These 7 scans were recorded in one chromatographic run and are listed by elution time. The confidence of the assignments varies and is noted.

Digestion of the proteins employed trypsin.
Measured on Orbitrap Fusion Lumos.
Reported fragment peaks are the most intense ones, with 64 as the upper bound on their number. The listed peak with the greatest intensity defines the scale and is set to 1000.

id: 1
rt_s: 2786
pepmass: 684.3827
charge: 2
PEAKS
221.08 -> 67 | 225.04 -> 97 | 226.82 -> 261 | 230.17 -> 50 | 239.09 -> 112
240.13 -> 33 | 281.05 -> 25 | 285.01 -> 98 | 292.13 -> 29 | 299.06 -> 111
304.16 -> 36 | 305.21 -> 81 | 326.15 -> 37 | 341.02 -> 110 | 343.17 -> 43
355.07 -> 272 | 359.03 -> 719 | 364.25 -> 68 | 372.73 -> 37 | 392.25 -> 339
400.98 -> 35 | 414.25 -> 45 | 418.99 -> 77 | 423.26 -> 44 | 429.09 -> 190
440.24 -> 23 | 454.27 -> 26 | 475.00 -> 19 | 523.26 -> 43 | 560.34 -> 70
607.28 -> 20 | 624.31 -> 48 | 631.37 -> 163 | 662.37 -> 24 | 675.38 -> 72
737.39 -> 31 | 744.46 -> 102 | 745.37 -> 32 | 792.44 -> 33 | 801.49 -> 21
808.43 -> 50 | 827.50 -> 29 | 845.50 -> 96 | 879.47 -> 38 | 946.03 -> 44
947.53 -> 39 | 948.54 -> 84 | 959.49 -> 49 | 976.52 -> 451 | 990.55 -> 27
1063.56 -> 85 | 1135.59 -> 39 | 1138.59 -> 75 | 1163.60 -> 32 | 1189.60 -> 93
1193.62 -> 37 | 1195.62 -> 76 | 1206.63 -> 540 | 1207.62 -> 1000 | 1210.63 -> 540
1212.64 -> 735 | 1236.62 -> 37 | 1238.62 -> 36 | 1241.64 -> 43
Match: [TMTpro]-SPAALTYQGR (confidence 99%)
Bond coverage: 6 of 9; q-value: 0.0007
Fragment matches: 523.26 (y4), 624.31 (y5), 737.39 (y6), 808.43 (y7), 879.47 (y8), 440.24 (y8^2+), 976.52 (y9), 392.25 (b1), 560.34 (b3), 631.37 (b4), 744.46 (b5), 845.50 (b6), 343.17 (y3-17), 607.28 (y5-17), 959.49 (y9-17), 827.50 (b6-18), 990.55 (b7-18), 364.25 (a1), 675.38 (precursor-18^2+), 240.13 (PAA internal), 454.27 (PAALT internal), 305.21 (tag ion)

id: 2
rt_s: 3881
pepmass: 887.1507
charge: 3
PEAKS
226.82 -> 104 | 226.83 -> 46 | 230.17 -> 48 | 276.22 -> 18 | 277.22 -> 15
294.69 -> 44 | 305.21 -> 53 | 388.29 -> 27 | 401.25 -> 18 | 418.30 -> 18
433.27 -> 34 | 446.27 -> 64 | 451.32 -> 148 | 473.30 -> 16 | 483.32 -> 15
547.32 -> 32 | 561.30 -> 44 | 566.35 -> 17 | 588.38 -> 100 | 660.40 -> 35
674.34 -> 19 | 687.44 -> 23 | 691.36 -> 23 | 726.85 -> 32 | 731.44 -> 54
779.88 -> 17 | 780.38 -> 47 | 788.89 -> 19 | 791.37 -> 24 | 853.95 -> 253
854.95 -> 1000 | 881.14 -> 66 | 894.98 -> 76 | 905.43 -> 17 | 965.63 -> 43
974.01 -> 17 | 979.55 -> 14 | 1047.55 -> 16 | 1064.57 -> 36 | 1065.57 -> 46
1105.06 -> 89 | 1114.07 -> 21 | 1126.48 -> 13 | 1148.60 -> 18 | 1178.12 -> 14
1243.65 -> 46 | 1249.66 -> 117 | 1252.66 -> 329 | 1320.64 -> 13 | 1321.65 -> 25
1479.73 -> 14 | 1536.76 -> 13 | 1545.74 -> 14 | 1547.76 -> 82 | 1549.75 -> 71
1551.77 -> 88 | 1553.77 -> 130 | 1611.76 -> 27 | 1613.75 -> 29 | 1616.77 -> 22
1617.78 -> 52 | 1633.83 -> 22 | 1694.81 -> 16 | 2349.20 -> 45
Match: [TMTpro]-LK[TMTpro]DLETQSQDGTFDK[TMTpro] plus a sodium ion in place of a proton (+21.982 Da), site not determined (confidence 40%); or none of these (confidence 60%)
Fragment matches: 451.32 (y1), 566.35 (y2), 726.85 (y10^2+), 791.37 (y11^2+), 1694.81 (y12), 905.43 (y13^2+), 418.30 (b1), 965.63 (b3), 483.32 (b3^2+), 894.98 (b10^2+), 974.01 (b12^2+), 1047.55 (b13^2+), 1105.06 (b14^2+), 881.14 (precursor-18^3+), 305.21 (tag ion)

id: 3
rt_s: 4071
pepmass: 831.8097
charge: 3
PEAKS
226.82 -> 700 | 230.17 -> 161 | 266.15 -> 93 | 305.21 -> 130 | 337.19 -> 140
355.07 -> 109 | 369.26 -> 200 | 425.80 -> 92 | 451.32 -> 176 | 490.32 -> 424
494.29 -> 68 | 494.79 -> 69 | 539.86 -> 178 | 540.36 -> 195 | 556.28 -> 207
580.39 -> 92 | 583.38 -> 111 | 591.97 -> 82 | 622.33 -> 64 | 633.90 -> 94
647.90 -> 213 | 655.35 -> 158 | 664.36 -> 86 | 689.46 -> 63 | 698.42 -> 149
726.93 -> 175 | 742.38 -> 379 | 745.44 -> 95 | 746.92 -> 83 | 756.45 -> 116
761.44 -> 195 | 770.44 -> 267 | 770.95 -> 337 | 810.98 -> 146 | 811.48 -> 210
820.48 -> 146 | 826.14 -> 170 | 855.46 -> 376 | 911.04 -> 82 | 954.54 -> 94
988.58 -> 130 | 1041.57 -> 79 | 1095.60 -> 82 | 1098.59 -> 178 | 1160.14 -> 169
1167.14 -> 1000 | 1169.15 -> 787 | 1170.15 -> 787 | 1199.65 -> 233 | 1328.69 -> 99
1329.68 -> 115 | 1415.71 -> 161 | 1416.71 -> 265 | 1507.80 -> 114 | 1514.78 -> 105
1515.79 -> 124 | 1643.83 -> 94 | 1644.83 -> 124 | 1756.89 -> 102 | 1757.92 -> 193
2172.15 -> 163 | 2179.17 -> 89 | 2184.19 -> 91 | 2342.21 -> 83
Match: [TMTpro]-K[TMTpro]IEVSETGSVLSVGD[Dehydrated]GVAR (confidence 80%); or none of these (confidence 20%)
Fragment matches: 556.28 (y6), 655.35 (y7), 742.38 (y8), 855.46 (y9), 954.54 (y10), 1041.57 (y11), 1098.59 (y12), 1199.65 (y13), 1328.69 (y14), 1415.71 (y15), 1514.78 (y16), 1643.83 (y17), 1756.89 (y18), 369.26 (b1^2+), 425.80 (b2^2+), 490.32 (b3^2+), 539.86 (b4^2+), 583.38 (b5^2+), 647.90 (b6^2+), 698.42 (b7^2+), 726.93 (b8^2+), 770.44 (b9^2+), 1160.14 (b18^2+), 761.44 (b9-18^2+), 810.98 (b10-18^2+), 911.04 (b12-18^2+), 826.14 (precursor-17^3+), 305.21 (tag ion), 540.36 (b4^2+ isotope), 770.95 (b9^2+ isotope), 811.48 (b10-18^2+ isotope), 1416.71 (y15 isotope), 1515.79 (y16 isotope), 1644.83 (y17 isotope)

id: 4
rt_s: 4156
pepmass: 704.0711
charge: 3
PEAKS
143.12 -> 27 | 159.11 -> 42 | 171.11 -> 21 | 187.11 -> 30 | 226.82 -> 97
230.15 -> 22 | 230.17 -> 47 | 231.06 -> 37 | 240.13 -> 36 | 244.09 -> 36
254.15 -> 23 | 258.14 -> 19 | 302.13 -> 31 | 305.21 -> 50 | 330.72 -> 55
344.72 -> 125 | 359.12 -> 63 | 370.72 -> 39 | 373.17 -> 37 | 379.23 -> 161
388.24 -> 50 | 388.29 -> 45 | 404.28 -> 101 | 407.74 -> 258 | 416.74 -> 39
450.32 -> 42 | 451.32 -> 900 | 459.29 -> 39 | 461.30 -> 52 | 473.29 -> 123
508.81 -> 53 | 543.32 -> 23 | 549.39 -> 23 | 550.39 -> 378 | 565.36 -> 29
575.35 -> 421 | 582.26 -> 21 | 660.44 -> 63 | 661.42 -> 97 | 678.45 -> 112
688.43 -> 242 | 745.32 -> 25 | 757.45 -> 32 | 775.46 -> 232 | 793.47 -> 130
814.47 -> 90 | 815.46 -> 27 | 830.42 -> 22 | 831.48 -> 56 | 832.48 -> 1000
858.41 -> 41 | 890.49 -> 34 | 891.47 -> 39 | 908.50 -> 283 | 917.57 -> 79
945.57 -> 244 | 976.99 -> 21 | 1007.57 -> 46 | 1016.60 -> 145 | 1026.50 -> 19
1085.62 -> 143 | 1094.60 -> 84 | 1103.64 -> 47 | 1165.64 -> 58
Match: [TMTpro]-VGNISGIASVDDQVK[TMTpro] (confidence 99%)
Bond coverage: 14 of 14; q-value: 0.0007
Fragment matches: 451.32 (y1), 550.39 (y2), 678.45 (y3), 793.47 (y4), 908.50 (y5), 1007.57 (y6), 1094.60 (y7), 1165.64 (y8), 404.28 (b1), 461.30 (b2), 575.35 (b3), 688.43 (b4), 775.46 (b5), 832.48 (b6), 945.57 (b7), 1016.60 (b8), 1103.64 (b9), 660.44 (y3-18), 661.42 (y3-17), 388.24 (y4-18^2+), 890.49 (y5-18), 891.47 (y5-17), 757.45 (b5-18), 814.47 (b6-18), 815.46 (b6-17), 1085.62 (b9-18), 917.57 (a7), 143.12 (GI-28 internal), 159.11 (SV-28 internal), 171.11 (GI internal), 187.11 (SV internal), 231.06 (DD internal), 240.13 (ISG-18 internal), 244.09 (DQ internal), 258.14 (ISG internal), 302.13 (SVD internal), 359.12 (DDQ internal), 373.17 (ASVD internal), 305.21 (tag ion)

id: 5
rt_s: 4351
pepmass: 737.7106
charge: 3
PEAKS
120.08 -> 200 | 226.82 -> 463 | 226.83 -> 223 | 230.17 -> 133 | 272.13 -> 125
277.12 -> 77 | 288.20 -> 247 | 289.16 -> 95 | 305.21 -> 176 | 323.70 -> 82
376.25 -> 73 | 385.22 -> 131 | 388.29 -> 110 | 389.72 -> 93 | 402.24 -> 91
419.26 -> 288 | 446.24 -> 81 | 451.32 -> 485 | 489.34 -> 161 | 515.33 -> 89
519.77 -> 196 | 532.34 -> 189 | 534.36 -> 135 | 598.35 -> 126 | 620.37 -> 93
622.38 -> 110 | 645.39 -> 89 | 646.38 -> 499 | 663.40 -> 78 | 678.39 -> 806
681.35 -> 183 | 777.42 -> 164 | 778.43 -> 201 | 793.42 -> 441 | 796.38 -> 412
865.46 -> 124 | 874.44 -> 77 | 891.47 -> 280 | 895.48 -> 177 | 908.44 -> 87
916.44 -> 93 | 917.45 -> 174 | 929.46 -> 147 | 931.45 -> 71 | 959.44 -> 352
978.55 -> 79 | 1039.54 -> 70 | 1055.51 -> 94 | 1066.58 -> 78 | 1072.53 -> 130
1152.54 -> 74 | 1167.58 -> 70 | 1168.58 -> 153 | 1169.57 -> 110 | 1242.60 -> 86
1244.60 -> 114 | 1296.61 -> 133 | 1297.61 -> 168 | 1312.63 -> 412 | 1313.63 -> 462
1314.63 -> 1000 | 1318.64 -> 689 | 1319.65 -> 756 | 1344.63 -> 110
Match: [TMTpro]-NLNMNFELSDEM[Oxidation]K[TMTpro] selected as M+2 (confidence 99%)
Bond coverage: 9 of 12; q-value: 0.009
Fragment matches: 451.32 (y1), 598.35 (y2), 929.46 (y5), 1318.64 (y8), 419.26 (b1), 532.34 (b2), 646.38 (b3), 777.42 (b4), 891.47 (b5), 1167.58 (b7), 534.36 (y2-64), 663.40 (y3-64), 778.43 (y4-64), 865.46 (y5-64), 978.55 (y6-64), 874.44 (b5-17), 120.08 (imm. F), 305.21 (tag ion), 1168.58 (b7 isotope), 1319.65 (y8 isotope)

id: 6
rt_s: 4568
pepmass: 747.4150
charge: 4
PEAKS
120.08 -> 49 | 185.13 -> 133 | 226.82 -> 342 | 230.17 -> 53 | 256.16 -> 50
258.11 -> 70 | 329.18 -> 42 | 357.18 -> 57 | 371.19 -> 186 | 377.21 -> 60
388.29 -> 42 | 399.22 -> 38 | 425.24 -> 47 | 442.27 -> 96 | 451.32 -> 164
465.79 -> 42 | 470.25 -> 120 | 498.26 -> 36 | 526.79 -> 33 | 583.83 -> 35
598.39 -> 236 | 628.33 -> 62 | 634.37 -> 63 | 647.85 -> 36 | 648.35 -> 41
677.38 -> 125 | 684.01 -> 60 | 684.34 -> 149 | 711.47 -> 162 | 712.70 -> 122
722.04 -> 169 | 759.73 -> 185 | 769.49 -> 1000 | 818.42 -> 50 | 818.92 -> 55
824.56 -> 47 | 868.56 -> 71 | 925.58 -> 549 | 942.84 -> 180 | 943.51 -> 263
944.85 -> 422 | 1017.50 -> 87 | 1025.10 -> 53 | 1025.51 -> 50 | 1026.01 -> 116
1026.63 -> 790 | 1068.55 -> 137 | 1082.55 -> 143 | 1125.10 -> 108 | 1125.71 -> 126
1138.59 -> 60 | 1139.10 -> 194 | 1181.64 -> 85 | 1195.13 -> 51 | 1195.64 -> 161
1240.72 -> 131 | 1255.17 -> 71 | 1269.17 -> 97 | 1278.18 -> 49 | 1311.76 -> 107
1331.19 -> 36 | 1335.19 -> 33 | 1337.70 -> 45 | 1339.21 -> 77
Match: [TMTpro]-RYEGEIIQ[Deamidated]SDRPGENILLFK[TMTpro] (confidence 70%); or [TMTpro]-RYEGEIIQSDRPGEN[Deamidated]ILLFK[TMTpro] (confidence 15%); or none of these (confidence 15%)
Localization is not certain.
Fragment matches (first sequence): 451.32 (y1), 598.39 (y2), 711.47 (y3), 824.56 (y4), 377.21 (b3^2+), 470.25 (b5^2+), 526.79 (b6^2+), 647.85 (b8^2+), 1025.51 (b15^2+), 684.01 (b15^3+), 1138.59 (b17^2+), 1195.13 (b18^2+), 818.42 (b11-17^2+), 120.08 (imm. F), 648.35 (b8^2+ isotope), 818.92 (b11-17^2+ isotope), 1026.01 (b15^2+ isotope)

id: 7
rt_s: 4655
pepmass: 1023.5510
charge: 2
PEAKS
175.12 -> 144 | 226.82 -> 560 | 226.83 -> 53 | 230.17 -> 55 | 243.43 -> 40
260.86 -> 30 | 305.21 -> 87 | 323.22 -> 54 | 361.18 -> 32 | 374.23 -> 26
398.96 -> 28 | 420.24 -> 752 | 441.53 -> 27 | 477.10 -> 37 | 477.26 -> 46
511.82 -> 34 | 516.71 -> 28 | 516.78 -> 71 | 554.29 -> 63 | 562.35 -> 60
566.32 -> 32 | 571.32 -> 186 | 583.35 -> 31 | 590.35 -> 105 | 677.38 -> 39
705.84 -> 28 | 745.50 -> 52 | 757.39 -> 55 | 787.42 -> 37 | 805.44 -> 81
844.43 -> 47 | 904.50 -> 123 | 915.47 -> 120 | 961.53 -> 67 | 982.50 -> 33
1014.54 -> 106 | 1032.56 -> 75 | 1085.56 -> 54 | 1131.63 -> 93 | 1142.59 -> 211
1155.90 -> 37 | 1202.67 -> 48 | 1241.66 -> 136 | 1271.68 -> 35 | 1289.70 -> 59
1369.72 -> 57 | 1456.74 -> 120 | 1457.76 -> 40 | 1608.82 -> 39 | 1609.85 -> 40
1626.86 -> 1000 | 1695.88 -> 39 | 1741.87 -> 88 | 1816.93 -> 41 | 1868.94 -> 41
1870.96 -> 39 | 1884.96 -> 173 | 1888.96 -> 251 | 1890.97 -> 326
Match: [TMTpro]-N[Deamidated]GISQVGAVASWPIADR (confidence 99%)
Bond coverage: 14 of 16; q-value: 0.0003
Fragment matches: 175.12 (y1), 361.18 (y3), 571.32 (y5), 757.39 (y6), 844.43 (y7), 915.47 (y8), 1014.54 (y9), 1085.56 (y10), 1142.59 (y11), 1241.66 (y12), 1369.72 (y13), 1456.74 (y14), 1626.86 (y16), 420.24 (b1), 477.26 (b2), 590.35 (b3), 677.38 (b4), 805.44 (b5), 904.50 (b6), 961.53 (b7), 1032.56 (b8), 1131.63 (b9), 1202.67 (b10), 1289.70 (b11), 554.29 (y5-17), 1609.85 (y16-17), 787.42 (b5-18), 1271.68 (b11-18), 1457.76 (b12-18), 562.35 (a3), 305.21 (tag ion)